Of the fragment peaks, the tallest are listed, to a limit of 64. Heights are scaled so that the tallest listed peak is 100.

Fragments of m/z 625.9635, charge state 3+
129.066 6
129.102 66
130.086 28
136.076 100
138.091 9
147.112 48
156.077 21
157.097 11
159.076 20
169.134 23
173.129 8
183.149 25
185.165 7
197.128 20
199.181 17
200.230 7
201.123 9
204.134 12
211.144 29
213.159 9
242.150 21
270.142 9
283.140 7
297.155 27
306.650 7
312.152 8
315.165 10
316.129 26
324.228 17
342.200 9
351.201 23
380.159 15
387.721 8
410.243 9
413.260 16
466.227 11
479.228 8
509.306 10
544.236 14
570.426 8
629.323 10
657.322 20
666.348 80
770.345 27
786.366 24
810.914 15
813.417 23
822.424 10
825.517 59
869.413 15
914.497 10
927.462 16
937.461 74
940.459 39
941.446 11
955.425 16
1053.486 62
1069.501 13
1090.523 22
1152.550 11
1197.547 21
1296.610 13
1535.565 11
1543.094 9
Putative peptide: DAKDNLEYNFSIDGFK
Probability: 99%
Mods: none
Formula: C84H122N20O29
Calculated monoisotopic mass: 1874.8687 Da
Precursor mass error: +0.0 ppm
Bonds covered: 10 of 15
Source protein: Uncharacterized protein (SAMN05444388_109109, A0A1M5S3I2)
Observed mass: 1874.869 Da
Stretches of unproven order: D1-K3, D4-N5, S11-I12, G14-F15
Identified fragments:
- y1+, 147.11
- y3+, 351.20
- y4+, 466.23
- y6+, 666.35
- y7+, 813.42
- y8+, 927.46
- y9+, 1090.52
- b3+, 315.17
- b5+, 544.24
- b6+, 657.32
- b7+, 786.37
- y1-H2O+, 129.10
- y1-NH3+, 130.09
- b3-H2O+, 297.16
- a2+, 159.08
- a6+, 629.32
- Y immonium, 136.08

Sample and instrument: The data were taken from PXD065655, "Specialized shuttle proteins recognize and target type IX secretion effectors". Taxon: Flavobacterium johnsoniae. Recorded for this sample: strain: CJ1827 (streptomycin-resistant derivative of ATCC 17061); material: cell lysate; medium: Casitone Yeast Extract (CYE); extract: anti-GFP co-immunoprecipitation after DSSO cross-linking. The peptides come from proteins digested with trypsin. Acquisition was done on Q Exactive Plus. Charge deconvolution was applied to those fragments whose charge was readable.